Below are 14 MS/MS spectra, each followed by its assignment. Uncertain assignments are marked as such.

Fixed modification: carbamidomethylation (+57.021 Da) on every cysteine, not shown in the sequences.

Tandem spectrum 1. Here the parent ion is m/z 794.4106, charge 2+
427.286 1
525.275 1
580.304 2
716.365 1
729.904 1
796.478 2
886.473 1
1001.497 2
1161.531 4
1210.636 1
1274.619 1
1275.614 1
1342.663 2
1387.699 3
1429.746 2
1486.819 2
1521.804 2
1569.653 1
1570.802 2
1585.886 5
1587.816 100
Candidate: VTILCDK(+86.04)FSGHPK
How sure: uncertain, 40%
Other possibilities: n/a
Marked peaks: 427.286 [b4], 525.275 [y5], 886.473 [y7], 1001.497 [y8], 1161.531 [y9], 1274.619 [y10], 1275.614 [y10 isotope], 1387.699 [y11], 1587.816 [parent]

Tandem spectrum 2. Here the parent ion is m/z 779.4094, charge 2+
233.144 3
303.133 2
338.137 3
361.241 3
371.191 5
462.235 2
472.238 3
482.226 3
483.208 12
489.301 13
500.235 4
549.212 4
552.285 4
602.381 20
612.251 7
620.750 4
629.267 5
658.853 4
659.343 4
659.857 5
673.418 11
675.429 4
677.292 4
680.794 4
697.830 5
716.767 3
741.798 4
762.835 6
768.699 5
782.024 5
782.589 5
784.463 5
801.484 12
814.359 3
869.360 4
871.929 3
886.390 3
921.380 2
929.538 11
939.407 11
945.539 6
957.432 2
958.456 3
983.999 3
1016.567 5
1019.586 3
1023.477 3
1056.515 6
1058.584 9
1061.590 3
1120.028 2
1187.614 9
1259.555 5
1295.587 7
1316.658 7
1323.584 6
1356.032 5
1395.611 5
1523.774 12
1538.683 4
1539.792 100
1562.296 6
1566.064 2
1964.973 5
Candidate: QLEEEQQALQK(+86.04)K
How sure: probable, 85%
Other possibilities: n/a
Mods: hydroxyisobutyrylation on K11; Monoisotopic mass: 1556.8046 Da; Protein: Tropomyosin beta chain (Tpm2, P58774); Stretches of unproven order: Q1-L2, K11-K12
Marked peaks: 361.241 [y2], 371.191 [b3], 472.238 [a4], 482.226 [b4-H2O], 483.208 [b4-NH3], 489.301 [y3], 500.235 [b4], 602.381 [y4], 612.251 [b5-NH3], 629.267 [b5], 673.418 [y5], 697.830 [b11-NH3++], 784.463 [y6-NH3], 801.484 [y6], 929.538 [y7], 939.407 [b8-NH3], 1058.584 [y8], 1187.614 [y9], 1316.658 [y10]

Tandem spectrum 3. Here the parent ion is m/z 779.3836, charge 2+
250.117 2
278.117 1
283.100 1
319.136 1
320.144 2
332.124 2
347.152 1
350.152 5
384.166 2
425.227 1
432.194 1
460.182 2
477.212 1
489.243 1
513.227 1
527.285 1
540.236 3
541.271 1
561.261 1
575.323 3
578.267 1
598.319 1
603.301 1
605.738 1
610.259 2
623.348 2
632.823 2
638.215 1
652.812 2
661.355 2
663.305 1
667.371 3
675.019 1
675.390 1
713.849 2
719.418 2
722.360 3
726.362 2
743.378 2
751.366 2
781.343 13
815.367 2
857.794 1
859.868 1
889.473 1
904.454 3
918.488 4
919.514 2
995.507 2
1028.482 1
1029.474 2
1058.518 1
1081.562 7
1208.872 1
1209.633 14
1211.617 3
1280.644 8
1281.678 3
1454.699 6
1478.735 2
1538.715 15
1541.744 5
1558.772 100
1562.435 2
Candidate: NYAGAYK(+86.04)EWLEK
How sure: uncertain, 60%
Other possibilities: NYAGAYKEWLEK(+86.04) - outside chance, 30%
Protein: Thiosulfate sulfurtransferase (rhodanese)-like domain containing 1 (Tstd1, E9PY03)
Marked peaks (first sequence): 250.117 [a2], 278.117 [b2], 332.124 [b3-NH3], 460.182 [b5-NH3], 477.212 [b5], 541.271 [y7++], 575.323 [y4], 713.849 [y11-NH3++], 722.360 [y11++], 918.488 [y6], 1081.562 [y7], 1209.633 [y9], 1280.644 [y10]

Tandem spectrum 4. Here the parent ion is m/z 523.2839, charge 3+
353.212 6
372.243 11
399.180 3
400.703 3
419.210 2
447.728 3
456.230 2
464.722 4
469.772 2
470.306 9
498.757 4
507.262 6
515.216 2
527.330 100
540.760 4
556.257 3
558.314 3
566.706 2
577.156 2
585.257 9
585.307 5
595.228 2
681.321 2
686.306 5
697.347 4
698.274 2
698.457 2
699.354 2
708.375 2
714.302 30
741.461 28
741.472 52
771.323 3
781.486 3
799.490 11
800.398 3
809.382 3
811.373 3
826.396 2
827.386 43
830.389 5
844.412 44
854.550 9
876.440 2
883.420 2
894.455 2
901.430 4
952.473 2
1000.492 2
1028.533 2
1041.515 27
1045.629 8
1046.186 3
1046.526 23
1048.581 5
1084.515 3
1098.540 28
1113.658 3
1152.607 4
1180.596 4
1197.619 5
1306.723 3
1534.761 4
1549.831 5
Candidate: FNHWELK(+86.04)GVPVR
How sure: probable, 90%
Other possibilities: n/a
Mods: hydroxyisobutyrylation on K7; Monoisotopic mass: 1566.8307 Da; Protein: Bifunctional glutamate/proline--tRNA ligase (Eprs1, Q8CGC7); Stretches of unproven order: F1-N2, P10-R12
Marked peaks: 399.180 [b3], 470.306 [y4], 527.330 [y5], 540.760 [b8-H2O++], 585.257 [b4], 686.306 [a5], 714.302 [b5], 741.461 [y6], 809.382 [b6-H2O], 827.386 [b6], 854.550 [y7], 1041.515 [b7], 1098.540 [b8], 1180.596 [b9-NH3], 1197.619 [b9], 1306.723 [y10]

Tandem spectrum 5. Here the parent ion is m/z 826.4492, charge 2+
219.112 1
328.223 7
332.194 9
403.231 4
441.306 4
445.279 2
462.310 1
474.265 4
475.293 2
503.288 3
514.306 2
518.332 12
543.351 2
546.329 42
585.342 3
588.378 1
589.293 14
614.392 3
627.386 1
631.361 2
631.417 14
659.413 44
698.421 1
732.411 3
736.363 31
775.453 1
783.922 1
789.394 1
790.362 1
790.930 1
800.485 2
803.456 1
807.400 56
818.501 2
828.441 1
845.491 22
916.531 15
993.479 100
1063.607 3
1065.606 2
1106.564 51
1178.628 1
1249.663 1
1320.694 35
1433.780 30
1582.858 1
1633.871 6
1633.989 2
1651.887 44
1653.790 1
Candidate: AFIK(+86.04)LWAFDAAQGK
How sure: probable, 90%
Other possibilities: n/a
Mods: hydroxyisobutyrylation on K4; Monoisotopic mass: 1650.8770 Da; Protein: Protein AMBP (Ambp, Q07456); Stretches of unproven order: Q12-K14
Marked peaks: 219.112 [b2], 328.223 [int IK(+86.04)], 332.194 [b3], 403.231 [y4], 441.306 [int IK(+86.04)L], 474.265 [y5], 475.293 [int FIK(+86.04)], 514.306 [int K(+86.04)LW], 518.332 [a4], 546.329 [b4], 585.342 [int K(+86.04)LWA], 588.378 [int FIK(+86.04)L], 589.293 [y6], 627.386 [int IK(+86.04)LW], 631.417 [a5], 659.413 [b5], 736.363 [y7], 789.394 [y8-H2O], 790.930 [y13++], 807.400 [y8], 845.491 [b6], 916.531 [b7], 993.479 [y9], 1063.607 [b8], 1106.564 [y10], 1178.628 [b9], 1249.663 [b10], 1320.694 [b11], 1433.780 [y12], 1651.887 [parent]

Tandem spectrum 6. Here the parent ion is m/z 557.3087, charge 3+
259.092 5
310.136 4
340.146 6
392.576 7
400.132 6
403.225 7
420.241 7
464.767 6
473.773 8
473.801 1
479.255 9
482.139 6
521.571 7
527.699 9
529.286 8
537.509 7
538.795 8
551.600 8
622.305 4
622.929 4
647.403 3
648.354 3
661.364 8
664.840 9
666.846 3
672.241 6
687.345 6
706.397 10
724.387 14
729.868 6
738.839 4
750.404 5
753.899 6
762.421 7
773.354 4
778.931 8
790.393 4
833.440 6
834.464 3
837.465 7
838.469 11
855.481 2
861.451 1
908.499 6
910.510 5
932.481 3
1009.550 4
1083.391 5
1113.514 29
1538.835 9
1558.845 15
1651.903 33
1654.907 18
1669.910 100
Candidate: IFKSQGTALEK(+86.04)YAK
How sure: outside chance, 30%
Other possibilities: IFKSQGTALEKYAK(+86.04) - outside chance, 5%
Marked peaks (first sequence): 464.767 [b9-H2O++], 473.773 [b9++], 529.286 [b10-H2O++], 661.364 [b6], 724.387 [y5], 753.899 [b13-NH3++], 762.421 [b7], 778.931 [y13++], 833.440 [b8], 837.465 [y6], 908.499 [y7], 1009.550 [y8], 1538.835 [y13-H2O], 1669.910 [parent]

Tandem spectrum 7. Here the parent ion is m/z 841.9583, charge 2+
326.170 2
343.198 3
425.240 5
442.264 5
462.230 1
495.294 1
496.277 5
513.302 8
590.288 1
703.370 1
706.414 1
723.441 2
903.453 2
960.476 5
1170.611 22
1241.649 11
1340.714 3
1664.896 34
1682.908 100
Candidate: QK(+86.04)VAPLGAELQESAR
How sure: probable, 90%
Other possibilities: n/a
Mods: hydroxyisobutyrylation on K2; Monoisotopic mass: 1681.8999 Da; Protein: Apolipoprotein A-I (Apoa1, Q00623); Stretches of unproven order: Q1-K2, P5-L6, A8-E9, E12-R15
Marked peaks: 326.170 [b2-NH3], 343.198 [b2], 425.240 [b3-NH3], 442.264 [b3], 462.230 [y4], 495.294 [b4-H2O], 496.277 [b4-NH3], 513.302 [b4], 590.288 [y5], 703.370 [y6], 706.414 [b6-NH3], 723.441 [b6], 903.453 [y8], 960.476 [y9], 1170.611 [y11], 1241.649 [y12], 1340.714 [y13], 1682.908 [parent]

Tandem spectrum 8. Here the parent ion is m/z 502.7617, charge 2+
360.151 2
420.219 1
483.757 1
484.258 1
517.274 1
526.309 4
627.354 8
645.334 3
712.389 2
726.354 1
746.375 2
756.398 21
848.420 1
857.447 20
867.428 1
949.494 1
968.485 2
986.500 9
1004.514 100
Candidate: FTETK(+86.04)HR
How sure: probable, 85%
Other possibilities: n/a
Mods: hydroxyisobutyrylation on K5; Monoisotopic mass: 1003.5087 Da; Protein: 1-acyl-sn-glycerol-3-phosphate acyltransferase gamma (Agpat3, Q9D517); Stretches of unproven order: K5-R7
Marked peaks: 360.151 [b3-H2O], 420.219 [y6-H2O++], 526.309 [y3], 627.354 [y4], 756.398 [y5], 857.447 [y6], 1004.514 [parent]

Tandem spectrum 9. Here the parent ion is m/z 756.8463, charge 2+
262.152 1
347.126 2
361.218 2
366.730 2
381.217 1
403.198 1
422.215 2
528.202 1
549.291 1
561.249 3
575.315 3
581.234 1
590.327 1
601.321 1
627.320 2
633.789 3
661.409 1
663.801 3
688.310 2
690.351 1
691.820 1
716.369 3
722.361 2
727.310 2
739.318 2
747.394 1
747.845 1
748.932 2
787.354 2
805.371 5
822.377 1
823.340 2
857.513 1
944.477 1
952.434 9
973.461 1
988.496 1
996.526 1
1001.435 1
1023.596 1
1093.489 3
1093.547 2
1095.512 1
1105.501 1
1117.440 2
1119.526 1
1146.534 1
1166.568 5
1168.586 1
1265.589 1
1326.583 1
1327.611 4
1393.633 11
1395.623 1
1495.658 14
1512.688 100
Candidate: WCK(+86.04)FDDDVVSR
How sure: probable, 90%
Other possibilities: n/a
Mods: hydroxyisobutyrylation on K3; Monoisotopic mass: 1511.6715 Da; Protein: Ubiquitin carboxyl-terminal hydrolase 7 (Usp7, Q6A4J8); Stretches of unproven order: D7-V8, S10-R11
Marked peaks: 262.152 [y2], 361.218 [y3], 561.249 [b3], 575.315 [y5], 663.801 [y10++], 690.351 [y6], 747.845 [parent-H2O++], 787.354 [y7-H2O], 805.371 [y7], 823.340 [b5], 952.434 [y8], 1166.568 [y9], 1326.583 [y10]

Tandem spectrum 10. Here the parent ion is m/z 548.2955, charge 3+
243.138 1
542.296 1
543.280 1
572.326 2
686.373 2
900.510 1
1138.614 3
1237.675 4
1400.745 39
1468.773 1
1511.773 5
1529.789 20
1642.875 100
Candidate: IEYVHTK(+86.04)NFIHR
How sure: probable, 90%
Other possibilities: n/a
Mods: hydroxyisobutyrylation on K7; Monoisotopic mass: 1641.8627 Da; Protein: Casein kinase I isoform alpha (Csnk1a1, Q8BK63); Stretches of unproven order: H5-T6, F9-H11
Marked peaks: 243.138 [b2], 542.296 [parent-H2O+++], 572.326 [y4], 686.373 [y5], 900.510 [y6], 1138.614 [y8], 1237.675 [y9], 1400.745 [y10], 1468.773 [b11], 1511.773 [y11-H2O], 1529.789 [y11], 1642.875 [parent]

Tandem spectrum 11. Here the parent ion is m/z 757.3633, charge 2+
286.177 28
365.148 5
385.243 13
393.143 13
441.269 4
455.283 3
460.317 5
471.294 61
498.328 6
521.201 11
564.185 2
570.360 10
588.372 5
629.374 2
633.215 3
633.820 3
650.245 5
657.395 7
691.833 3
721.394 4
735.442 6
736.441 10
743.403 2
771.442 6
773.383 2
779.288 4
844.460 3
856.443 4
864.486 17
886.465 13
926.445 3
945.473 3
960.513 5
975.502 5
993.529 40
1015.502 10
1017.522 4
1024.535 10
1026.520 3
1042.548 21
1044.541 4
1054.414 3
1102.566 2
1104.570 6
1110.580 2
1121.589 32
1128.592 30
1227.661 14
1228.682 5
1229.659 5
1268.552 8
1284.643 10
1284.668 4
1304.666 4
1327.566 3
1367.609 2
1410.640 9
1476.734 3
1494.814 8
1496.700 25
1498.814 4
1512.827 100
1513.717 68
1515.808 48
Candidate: NDYQEEFQK(+86.04)VK
How sure: probable, 90%
Other possibilities: n/a
Mods: hydroxyisobutyrylation on K9; Monoisotopic mass: 1512.7096 Da; Protein: Aminopeptidase B (Rnpep, Q8VCT3); Stretches of unproven order: N1-D2
Marked peaks: 365.148 [a3], 393.143 [b3], 460.317 [y3], 521.201 [b4], 570.360 [y4-H2O], 588.372 [y4], 633.215 [b5-NH3], 633.820 [y9-H2O++], 650.245 [b5], 691.833 [y10-NH3++], 735.442 [y5], 779.288 [b6], 864.486 [y6], 993.529 [y7], 1054.414 [b8], 1104.570 [y8-NH3], 1121.589 [y8], 1268.552 [b9], 1284.643 [y9], 1367.609 [b10], 1513.717 [parent]

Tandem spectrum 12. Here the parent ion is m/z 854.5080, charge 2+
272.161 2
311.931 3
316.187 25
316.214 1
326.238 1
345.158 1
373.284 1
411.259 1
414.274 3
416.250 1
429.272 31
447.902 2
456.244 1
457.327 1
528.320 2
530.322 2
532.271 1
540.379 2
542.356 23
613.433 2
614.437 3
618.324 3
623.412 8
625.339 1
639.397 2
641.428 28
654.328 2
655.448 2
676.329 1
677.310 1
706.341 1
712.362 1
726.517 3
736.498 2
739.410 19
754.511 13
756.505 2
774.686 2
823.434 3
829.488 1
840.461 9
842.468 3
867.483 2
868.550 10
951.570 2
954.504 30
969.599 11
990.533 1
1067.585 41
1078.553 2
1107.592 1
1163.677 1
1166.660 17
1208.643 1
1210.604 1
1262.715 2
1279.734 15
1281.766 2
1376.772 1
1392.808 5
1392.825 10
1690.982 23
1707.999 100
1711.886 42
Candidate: TK(+86.04)ILVLNTPNNPLGK
How sure: probable, 90%
Other possibilities: n/a
Mods: hydroxyisobutyrylation on K2; Monoisotopic mass: 1706.9931 Da; Protein: Kynurenine--oxoglutarate transaminase 1 (Kyat1, Q8BTY1); Stretches of unproven order: T1-K2, P9-N10, P12-K15
Marked peaks: 316.187 [b2], 411.259 [b3-H2O], 414.274 [y4], 429.272 [b3], 528.320 [y5], 540.379 [int K(+86.04)ILV], 542.356 [b4], 613.433 [a5], 623.412 [b5-H2O], 625.339 [y6-NH3], 641.428 [b5], 726.517 [a6], 736.498 [b6-H2O], 739.410 [y7], 754.511 [b6], 823.434 [y8-NH3], 840.461 [y8], 868.550 [b7], 954.504 [y9], 969.599 [b8], 1067.585 [y10], 1163.677 [b10-NH3], 1166.660 [y11], 1262.715 [y12-NH3], 1279.734 [y12], 1392.825 [y13], 1707.999 [parent]

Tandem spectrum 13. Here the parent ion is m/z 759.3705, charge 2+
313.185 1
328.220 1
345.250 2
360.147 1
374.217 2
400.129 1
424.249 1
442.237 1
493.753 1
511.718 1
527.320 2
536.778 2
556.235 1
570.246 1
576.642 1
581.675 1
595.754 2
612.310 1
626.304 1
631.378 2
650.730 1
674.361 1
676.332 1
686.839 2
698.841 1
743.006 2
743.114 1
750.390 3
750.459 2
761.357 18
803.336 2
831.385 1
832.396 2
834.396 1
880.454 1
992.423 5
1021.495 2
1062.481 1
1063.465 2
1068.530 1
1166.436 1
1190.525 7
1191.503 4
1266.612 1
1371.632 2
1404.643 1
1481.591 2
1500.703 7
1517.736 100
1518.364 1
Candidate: LK(+86.04)QACGFEYTSK
How sure: uncertain, 40%
Other possibilities: n/a
Marked peaks: 328.220 [b2], 527.320 [b4], 595.754 [y10++], 831.385 [y7], 1190.525 [y10], 1371.632 [b11], 1404.643 [y11]

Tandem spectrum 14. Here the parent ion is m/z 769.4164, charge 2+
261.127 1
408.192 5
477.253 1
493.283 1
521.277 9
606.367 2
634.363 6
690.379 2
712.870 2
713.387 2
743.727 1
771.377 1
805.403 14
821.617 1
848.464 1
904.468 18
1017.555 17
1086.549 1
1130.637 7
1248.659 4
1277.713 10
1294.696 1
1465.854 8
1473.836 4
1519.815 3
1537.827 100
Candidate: IM(+15.99)FLLVDK(+86.04)ETAR
How sure: probable, 85%
Other possibilities: n/a
Mods: oxidation on M2 and hydroxyisobutyrylation on K8; Monoisotopic mass: 1536.8222 Da; Protein: Na(+)/H(+) exchange regulatory cofactor NHE-RF3 (Pdzk1, Q9JIL4); Stretches of unproven order: K8-R12
Marked peaks: 261.127 [b2], 408.192 [b3], 493.283 [a4], 521.277 [b4], 606.367 [a5], 634.363 [b5], 690.379 [y5], 712.870 [y11++], 805.403 [y6], 848.464 [b7], 904.468 [y7], 1017.555 [y8], 1130.637 [y9], 1277.713 [y10], 1537.827 [parent]

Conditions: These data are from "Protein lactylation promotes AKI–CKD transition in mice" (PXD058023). Organism of origin: Mus musculus. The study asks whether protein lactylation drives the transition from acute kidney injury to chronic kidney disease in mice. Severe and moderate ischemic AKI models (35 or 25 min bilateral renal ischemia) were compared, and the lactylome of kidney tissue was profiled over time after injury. Kidney tissue ground in liquid nitrogen and lysed in 8 M urea with deacetylase inhibitors (NAM, TSA). Proteins reduced with DTT, alkylated with iodoacetamide and digested with trypsin. Lactyl-lysine peptides enriched, analysed by LC-MS/MS on a timsTOF Pro. enzyme=trypsin. The mass spectrometer used for acquisition was timsTOF Pro. Charge deconvolution was applied to those fragments whose charge was readable.